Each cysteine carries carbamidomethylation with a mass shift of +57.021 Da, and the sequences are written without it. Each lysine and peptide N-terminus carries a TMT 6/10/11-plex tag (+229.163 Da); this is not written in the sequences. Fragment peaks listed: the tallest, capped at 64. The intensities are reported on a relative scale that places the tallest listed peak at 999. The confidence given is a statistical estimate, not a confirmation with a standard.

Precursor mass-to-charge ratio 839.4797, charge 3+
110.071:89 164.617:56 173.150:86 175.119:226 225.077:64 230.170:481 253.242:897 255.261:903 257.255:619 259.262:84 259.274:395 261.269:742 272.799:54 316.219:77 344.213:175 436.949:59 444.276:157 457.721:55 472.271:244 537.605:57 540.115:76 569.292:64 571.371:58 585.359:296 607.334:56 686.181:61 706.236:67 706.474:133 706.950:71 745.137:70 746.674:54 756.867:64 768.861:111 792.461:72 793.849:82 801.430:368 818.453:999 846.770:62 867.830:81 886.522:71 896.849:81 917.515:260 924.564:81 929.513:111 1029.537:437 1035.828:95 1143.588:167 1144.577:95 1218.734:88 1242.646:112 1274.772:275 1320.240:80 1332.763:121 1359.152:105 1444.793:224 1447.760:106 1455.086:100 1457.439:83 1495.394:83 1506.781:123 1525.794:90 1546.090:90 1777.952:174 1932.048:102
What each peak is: 175.119 is y1 | 818.453 is y8 | 917.515 is y9 | 1274.772 is y10 | 1932.048 is y16 | 344.213 is b1 | 472.271 is b2 | 585.359 is b3 | 801.430 is b5 | 1029.537 is b7 | 1143.588 is b8 | 1242.646 is b9 | 316.219 is a1 | 444.276 is a2 | 230.170 is whole tag
Sequences that fit: {"NQLSELDNVKVPSVFAAAR": 0.99}
Mods: only the fixed ones
Precursor mass error: +0.3 ppm
Intensity explained: 37%
Backbone bonds with an ion: 10 of 18
Protein: Tektin (MGAL_10B026084, A0A8B6GHQ1)
Residues: 121-139
Species: Mytilus galloprovincialis
Measured neutral mass: 2515.417 Da
Residues whose order the peaks leave open: S4-E5, L6-D7, P12-A18

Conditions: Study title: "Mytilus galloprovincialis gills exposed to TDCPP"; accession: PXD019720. Organism of origin: Mytilus galloprovincialis. Conditions of this sample: run type: fraction series; material: gills; mixed conditions: control, solvent control (acetone) and TDCPP 10 µg/L at 7 and 28 days; extract: high pH reversed-phase peptide fraction; fraction: fraction 7. The protease here was trypsin. Tandem mass spectra were obtained on LTQ Orbitrap Elite.